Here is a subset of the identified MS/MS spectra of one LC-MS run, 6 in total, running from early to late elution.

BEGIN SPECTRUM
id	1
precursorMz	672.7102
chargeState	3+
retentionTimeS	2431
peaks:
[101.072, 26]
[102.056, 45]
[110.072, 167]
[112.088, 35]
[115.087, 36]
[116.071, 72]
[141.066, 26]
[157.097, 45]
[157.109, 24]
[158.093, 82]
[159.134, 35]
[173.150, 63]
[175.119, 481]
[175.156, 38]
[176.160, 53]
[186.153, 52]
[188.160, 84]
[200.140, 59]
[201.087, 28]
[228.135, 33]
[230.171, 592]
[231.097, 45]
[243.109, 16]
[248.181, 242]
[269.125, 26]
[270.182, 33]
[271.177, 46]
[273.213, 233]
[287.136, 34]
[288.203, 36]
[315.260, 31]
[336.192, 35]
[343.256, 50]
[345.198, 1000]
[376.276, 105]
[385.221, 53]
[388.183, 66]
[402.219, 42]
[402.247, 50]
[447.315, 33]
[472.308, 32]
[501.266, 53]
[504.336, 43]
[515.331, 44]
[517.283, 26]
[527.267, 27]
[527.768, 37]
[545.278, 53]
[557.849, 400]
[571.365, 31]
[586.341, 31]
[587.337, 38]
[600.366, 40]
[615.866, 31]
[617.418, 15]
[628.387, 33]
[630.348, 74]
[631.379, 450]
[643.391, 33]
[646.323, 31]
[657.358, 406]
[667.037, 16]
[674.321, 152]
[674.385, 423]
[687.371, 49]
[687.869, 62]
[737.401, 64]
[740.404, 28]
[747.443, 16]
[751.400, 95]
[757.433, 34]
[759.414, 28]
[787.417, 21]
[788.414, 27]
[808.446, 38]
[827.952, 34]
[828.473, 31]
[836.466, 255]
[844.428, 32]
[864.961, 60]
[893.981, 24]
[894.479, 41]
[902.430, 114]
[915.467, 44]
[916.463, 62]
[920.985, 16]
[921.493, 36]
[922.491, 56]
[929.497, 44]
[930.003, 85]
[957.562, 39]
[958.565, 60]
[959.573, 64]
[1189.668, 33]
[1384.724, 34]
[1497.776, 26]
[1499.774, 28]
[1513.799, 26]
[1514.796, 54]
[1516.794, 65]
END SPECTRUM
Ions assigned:
y1 +R 175.119
y2 +I 288.203
y3 +N 402.247
y4 +I 515.331
y5 +Q 643.391
y6 +N 757.433
y7^2 +K(+229.16) 557.849
y12^2 836.466
b1 +(+229.16)-D 345.198
b2 +G 402.219
b3 +E(+14.02) 545.278
b4 +E 674.321
b6 +ID 902.430
b7^2 +K(+229.16) 630.348
b8^2 +N 687.371
b9^2 +Q 751.400
b11^2 +IN 864.961
y1-18 157.109
y1-17 158.093
y2-17 271.177
y3-17 385.221
y6-17 740.404
y12-17^2 827.952
b3-18 527.267
a3 517.283
a4 646.323
precursor-17^3 667.037
int. DK(+229.16)N 587.337
int. K(+229.16)NQ 600.366
immonium Q 101.072
immonium E 102.056
immonium R-17 112.088
cleaved tag 230.171
b8^2 M+1 687.869
Peptide matches: {"(+229.16)-DGE(+14.02)EIDK(+229.16)NQINIR": "90%"}
Calculated monoisotopic mass: 2015.1053 Da
Measured neutral mass: 2015.109 Da
Order not fixed by the main ion series: I5-D6

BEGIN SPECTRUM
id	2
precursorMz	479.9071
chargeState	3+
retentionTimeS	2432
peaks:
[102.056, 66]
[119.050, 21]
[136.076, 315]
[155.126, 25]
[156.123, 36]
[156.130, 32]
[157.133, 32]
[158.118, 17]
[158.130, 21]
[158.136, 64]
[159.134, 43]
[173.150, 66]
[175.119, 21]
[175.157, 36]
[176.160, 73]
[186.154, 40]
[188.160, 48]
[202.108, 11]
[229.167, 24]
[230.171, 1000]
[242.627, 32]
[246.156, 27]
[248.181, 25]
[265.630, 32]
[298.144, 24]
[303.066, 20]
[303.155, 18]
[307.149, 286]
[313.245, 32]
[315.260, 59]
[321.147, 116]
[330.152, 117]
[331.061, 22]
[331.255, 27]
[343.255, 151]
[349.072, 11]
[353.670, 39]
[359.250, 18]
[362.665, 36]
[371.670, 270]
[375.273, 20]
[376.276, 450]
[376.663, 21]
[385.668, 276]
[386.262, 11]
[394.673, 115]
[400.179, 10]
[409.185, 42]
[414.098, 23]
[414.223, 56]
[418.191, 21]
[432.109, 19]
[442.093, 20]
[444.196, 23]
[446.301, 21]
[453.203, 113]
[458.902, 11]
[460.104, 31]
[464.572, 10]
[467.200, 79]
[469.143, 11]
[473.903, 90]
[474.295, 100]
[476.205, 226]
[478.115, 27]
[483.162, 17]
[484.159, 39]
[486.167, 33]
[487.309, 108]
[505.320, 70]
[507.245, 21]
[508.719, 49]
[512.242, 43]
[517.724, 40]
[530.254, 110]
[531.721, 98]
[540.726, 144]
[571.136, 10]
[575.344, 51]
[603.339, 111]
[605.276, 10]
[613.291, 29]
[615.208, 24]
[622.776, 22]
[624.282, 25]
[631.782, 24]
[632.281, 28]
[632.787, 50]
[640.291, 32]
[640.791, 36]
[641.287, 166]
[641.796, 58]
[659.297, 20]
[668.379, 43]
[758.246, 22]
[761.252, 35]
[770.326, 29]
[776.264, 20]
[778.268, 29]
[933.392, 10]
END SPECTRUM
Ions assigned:
y1 +K(+229.16) 376.276
y2 +E 505.320
y3 +Y 668.379
b1 +(+229.16)-L 343.255
b2 +M 474.295
b3 +E(+37.95) 641.287
b4 +E 770.326
b5 +Y 933.392
y1-17 359.250
y2-18 487.309
a1 315.260
a2 446.301
a3 613.291
precursor-18^3 473.903
int. E(+37.95)EY-18 442.093
int. E(+37.95)EY 460.104
immonium E 102.056
immonium Y 136.076
cleaved tag 230.171
Peptide matches: {"(+229.16)-LMEEYEK(+229.16) plus a calcium ion in place of two protons (+37.947 Da), site not determined": "90%"}
Measured neutral mass: 1436.699 Da

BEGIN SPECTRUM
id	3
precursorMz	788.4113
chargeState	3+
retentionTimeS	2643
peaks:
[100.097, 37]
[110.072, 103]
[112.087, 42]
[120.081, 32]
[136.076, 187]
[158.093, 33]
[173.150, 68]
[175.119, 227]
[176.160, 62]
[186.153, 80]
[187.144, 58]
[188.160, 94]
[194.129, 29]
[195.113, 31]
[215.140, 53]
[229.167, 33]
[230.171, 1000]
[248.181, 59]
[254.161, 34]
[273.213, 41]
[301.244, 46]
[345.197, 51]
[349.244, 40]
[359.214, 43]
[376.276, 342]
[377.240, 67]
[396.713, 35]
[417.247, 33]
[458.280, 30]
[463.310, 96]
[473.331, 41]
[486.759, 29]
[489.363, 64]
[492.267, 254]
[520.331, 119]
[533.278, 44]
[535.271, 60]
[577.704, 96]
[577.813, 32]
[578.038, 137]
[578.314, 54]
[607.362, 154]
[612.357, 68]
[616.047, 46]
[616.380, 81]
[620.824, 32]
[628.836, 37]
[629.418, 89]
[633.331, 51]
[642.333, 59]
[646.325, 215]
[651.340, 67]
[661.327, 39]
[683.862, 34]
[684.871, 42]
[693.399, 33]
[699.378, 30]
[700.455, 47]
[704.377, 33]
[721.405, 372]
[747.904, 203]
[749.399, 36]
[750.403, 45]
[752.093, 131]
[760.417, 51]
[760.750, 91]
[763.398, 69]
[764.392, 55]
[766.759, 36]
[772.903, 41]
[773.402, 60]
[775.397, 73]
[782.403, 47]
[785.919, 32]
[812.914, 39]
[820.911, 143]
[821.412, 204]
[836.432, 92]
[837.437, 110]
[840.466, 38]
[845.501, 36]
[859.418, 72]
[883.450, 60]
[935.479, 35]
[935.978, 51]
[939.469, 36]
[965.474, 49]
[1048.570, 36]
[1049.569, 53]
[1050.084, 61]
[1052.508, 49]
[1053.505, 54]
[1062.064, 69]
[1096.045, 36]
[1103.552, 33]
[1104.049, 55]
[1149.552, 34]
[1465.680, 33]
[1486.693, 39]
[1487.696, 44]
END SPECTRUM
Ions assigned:
y1 +K(+229.16) 376.276
y2 +S 463.310
y3 +G 520.331
y4 +S 607.362
y5 +N 721.405
y6 +N(+0.98) 836.432
y7 +E 965.474
y15^2 935.479
b1 +(+229.16)-F 377.240
b2 +D 492.267
b5^2 +SGR 396.713
b7^2 +YN 535.271
b9^2 +LT 642.333
b11^2 +LE 763.398
b12^2 +N(+0.98) 820.911
y5-17 704.377
y14-17^2 883.450
b5-17 775.397
b7-17 1052.508
b9-18^2 633.331
a1 349.244
immonium R-17 112.087
immonium F 120.081
immonium Y 136.076
cleaved tag 230.171
b12^2 M+1 821.412
y6 M+1 837.437
y15^2 M+1 935.978
b7-17 M+1 1053.505
Peptide matches: {"(+229.16)-FDSGRYNLTLEN(+0.98)NSGSK(+229.16) with an M+2 precursor": "90%"}
Calculated monoisotopic mass: 2360.2014 Da
Measured neutral mass: 2362.212 Da (M+2 peak)
Order not fixed by the main ion series: S3-R5, Y6-N7, L8-T9

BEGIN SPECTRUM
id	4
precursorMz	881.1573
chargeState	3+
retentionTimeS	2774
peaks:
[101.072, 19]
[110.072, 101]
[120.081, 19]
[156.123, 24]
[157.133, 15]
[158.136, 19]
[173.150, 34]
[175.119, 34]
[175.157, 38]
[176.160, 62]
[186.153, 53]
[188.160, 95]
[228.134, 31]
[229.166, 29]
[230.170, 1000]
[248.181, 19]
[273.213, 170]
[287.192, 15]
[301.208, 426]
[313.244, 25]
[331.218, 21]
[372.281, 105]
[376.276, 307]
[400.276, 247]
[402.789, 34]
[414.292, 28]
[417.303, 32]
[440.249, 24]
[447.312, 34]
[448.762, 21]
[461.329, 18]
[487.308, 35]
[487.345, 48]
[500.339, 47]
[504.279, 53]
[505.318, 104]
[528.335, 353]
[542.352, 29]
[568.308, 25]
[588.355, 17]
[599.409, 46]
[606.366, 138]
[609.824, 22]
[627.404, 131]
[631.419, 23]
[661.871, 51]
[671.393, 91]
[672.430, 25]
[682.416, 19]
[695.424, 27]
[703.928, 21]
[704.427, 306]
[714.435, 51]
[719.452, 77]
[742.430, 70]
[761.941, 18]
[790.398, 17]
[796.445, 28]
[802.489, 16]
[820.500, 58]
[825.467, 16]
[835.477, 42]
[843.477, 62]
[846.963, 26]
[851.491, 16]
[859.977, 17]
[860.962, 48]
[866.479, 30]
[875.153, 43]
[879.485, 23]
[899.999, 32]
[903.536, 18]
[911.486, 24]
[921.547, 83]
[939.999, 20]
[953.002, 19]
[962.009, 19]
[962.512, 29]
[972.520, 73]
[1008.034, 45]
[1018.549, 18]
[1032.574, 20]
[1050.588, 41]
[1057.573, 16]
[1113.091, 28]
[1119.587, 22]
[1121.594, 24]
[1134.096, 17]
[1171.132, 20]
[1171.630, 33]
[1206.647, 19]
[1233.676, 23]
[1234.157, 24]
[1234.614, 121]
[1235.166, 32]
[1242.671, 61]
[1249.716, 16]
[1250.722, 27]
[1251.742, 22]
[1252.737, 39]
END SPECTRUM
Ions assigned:
y1 +K(+229.16) 376.276
y2 +E 505.318
y3 +T 606.366
y4 +L 719.452
y5 +T 820.500
y6 +T 921.547
y7 +E 1050.588
y8^2 +K(+229.16) 704.427
y9^2 +D 761.941
y10^2 +F 835.477
y11^2 +E 899.999
y13^2 +SE 1008.034
y14^2 +V 1057.573
y15^2 +Q 1121.594
y16^2 +V 1171.132
b1 +(+229.16)-A 301.208
b2 +V 400.276
b3 +Q 528.335
b4 +V 627.404
b5 +S 714.435
b6 +E 843.477
b7 +E 972.520
b8 +F 1119.587
b9 +D 1234.614
b10^2 +K(+229.16) 796.445
b11^2 +E 860.962
b12^2 +T 911.486
b13^2 +T 962.009
b14^2 +L 1018.549
y2-18 487.308
y3-18 588.355
y5-18 802.489
y6-18 903.536
y7-18 1032.574
y8-18^2 695.424
y15-17^2 1113.091
b6-18 825.467
b13-18^2 953.002
a1 273.213
a2 372.281
a3 500.339
a4 599.409
precursor-18^3 875.153
int. VQ 228.134
immonium Q 101.072
immonium F 120.081
cleaved tag 230.170
b13^2 M+1 962.512
y16^2 M+1 1171.630
Peptide matches: {"(+229.16)-AVQVSEEFDK(+229.16)ETTLTEK(+229.16)": "99%"}
Calculated monoisotopic mass: 2640.4467 Da
Measured neutral mass: 2640.450 Da
Order not fixed by the main ion series: none

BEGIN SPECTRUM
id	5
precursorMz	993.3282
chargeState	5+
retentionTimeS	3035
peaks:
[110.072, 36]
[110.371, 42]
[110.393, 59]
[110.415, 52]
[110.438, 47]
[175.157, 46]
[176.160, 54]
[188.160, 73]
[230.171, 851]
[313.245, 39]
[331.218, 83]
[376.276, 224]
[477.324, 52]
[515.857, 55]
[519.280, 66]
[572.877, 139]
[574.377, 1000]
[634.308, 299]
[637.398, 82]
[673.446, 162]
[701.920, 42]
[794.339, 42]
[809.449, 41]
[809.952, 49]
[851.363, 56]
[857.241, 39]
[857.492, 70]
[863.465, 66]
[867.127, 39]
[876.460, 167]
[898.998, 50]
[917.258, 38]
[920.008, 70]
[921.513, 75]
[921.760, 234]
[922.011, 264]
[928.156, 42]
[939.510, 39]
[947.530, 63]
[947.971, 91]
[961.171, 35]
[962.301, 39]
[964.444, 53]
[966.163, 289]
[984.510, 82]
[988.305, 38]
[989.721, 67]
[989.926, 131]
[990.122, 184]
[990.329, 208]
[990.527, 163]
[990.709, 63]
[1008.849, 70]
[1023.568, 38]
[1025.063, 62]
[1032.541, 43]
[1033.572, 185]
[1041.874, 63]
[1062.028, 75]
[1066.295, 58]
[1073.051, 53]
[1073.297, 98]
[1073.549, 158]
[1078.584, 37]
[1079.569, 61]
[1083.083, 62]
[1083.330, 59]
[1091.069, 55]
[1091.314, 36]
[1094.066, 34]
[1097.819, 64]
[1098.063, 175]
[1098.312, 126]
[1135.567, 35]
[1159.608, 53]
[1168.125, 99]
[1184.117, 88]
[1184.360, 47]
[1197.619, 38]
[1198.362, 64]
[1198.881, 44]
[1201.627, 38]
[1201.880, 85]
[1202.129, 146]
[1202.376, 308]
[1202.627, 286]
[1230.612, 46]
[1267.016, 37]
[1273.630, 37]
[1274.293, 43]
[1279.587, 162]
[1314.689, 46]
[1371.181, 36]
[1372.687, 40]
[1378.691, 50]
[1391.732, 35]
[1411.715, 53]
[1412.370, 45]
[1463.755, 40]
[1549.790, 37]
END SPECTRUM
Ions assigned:
y1 +K(+229.16) 376.276
y2 +T 477.324
y3 +P 574.377
y4 +V 673.446
y5^2 +K(+229.16) 515.857
y6^2 +N 572.877
y7^2 +E 637.398
y8^2 +E 701.920
y10^2 +C(+57.02)Y 863.465
y11^2 +I 920.008
y13^2 +QV 1033.572
y16^2 +PGD 1168.125
b1 +(+229.16)-T 331.218
b3 +GM 519.280
b4 +D 634.308
b5 +C(+57.02) 794.339
b6 +G 851.363
b7 +L 964.444
b10 +SLD 1279.587
b13^2 +EEK(+229.16) 947.971
b15^2 +VE 1062.028
b16^2 +F 1135.567
b17^3 +K(+229.16) 876.460
b20^3 +PGD 966.163
b21^3 +Q 1008.849
b22^3 +V 1041.874
b23^3 +I 1079.569
y13-17^2 1025.063
y16-17^2 1159.608
precursor-17^5 989.721
cleaved tag 230.171
precursor-17^5 M+1 989.926
precursor-17^5 M+2 990.122
precursor-17^5 M+3 990.329
Peptide matches: {"(+229.16)-TGMDC(+57.02)GLSLDEEK(+229.16)VEFK(+229.16)PGDQVIC(+57.02)YEENK(+229.16)VPTK(+229.16) with an M+1 precursor": "99%"}
Calculated monoisotopic mass: 4960.5886 Da
Measured neutral mass: 4961.605 Da (M+1 peak)
Order not fixed by the main ion series: G2-M3, S8-D10, E11-K13, V14-E15, P18-D20, C24-Y25

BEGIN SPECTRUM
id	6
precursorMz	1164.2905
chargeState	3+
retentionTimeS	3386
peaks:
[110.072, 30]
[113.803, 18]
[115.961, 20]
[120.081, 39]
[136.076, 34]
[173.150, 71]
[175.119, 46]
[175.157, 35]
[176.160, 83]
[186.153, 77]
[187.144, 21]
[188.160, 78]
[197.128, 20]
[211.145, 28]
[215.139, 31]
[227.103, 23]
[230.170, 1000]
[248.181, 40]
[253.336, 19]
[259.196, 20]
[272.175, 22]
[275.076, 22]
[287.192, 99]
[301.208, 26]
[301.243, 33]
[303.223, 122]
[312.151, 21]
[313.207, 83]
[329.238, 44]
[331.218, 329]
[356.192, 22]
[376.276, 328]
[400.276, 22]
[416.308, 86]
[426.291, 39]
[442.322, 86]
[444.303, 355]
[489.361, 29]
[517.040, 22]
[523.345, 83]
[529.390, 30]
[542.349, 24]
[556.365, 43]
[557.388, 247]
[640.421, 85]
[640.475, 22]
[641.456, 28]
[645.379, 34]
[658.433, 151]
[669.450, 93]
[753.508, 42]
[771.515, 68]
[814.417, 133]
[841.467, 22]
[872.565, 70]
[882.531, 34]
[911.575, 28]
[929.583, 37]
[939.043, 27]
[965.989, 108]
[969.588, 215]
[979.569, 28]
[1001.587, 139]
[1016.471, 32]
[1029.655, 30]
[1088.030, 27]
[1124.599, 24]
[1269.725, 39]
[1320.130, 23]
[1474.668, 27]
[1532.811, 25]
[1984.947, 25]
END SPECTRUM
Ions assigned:
y1 +K(+229.16) 376.276
y2 +F 523.345
y4 +C(+57.02)M 814.417
y6 +SD 1016.471
y12^2 965.989
y14^2 +ED 1088.030
b1 +(+229.16)-T 331.218
b2 +I 444.303
b3 +L 557.388
b4 +T 658.433
b5 +L 771.515
b6 +T 872.565
b7 +G 929.583
b2-18 426.291
b4-18 640.421
b5-18 753.508
b7-18 911.575
a1 303.223
a2 416.308
a3 529.390
int. LT-28 187.144
int. LT-18 197.128
int. LT 215.139
immonium F 120.081
cleaved tag 230.170
Peptide matches: {"(+229.16)-TILTLTGVSSLEDVK(+229.16)SNQESDC(+57.02)MFK(+229.16) with an M+1 precursor": "99%"}
Calculated monoisotopic mass: 3488.8351 Da
Measured neutral mass: 3489.850 Da (M+1 peak)
Order not fixed by the main ion series: V8-L11, E12-D13, V14-E19, S20-D21, C22-M23

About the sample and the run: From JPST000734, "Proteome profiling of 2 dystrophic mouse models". This sample is of Mus musculus origin. The sample: strain: C57BL/6 background; material: tibialis anterior muscle; health: mixed: healthy and Duchenne muscular dystrophy models; time: 16 weeks of age; multiplexed genotypes: wild type, mdx, mdx52 (3 mice each); fraction: IEF fraction 40. Digestion protease: trypsin. Which instrument and fragmentation? Q Exactive and HCD.